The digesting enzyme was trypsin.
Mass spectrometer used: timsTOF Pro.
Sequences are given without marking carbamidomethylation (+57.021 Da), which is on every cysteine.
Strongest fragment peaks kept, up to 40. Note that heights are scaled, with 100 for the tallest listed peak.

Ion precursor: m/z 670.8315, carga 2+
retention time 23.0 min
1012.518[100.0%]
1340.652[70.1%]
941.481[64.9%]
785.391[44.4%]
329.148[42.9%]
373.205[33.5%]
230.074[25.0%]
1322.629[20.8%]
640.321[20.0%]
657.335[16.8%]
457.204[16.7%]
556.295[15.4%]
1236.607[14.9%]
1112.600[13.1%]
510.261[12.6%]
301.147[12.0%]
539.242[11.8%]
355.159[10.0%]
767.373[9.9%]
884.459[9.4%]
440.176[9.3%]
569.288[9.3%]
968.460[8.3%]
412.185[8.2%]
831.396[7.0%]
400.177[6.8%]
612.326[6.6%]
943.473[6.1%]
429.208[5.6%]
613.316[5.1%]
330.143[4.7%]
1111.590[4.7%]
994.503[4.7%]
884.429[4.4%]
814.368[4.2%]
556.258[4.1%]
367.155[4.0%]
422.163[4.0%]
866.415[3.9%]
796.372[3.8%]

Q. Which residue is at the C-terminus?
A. K (lysine).

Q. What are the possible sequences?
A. DNVAGVQFHPEK
How sure: very high, 99%

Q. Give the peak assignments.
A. 230.07 -> b2, 301.15 -> a3, 329.15 -> b3, 373.21 -> y3, 400.18 -> b4, 429.21 -> a5, 440.18 -> b5-NH3, 457.20 -> b5, 510.26 -> y4, 539.24 -> b6-NH3, 556.30 -> y10²⁺, 613.32 -> y11²⁺, 657.34 -> y5, 767.37 -> y6-H2O, 785.39 -> y6, 814.37 -> b8-NH3, 831.40 -> b8, 884.46 -> y7, 941.48 -> y8, 968.46 -> b9, 994.50 -> y9-H2O, 1012.52 -> y9, 1111.59 -> y10, 1340.65 -> precursor

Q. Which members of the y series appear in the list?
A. y3, y4, y5, y6, y7, y8, y9, y10 and y11.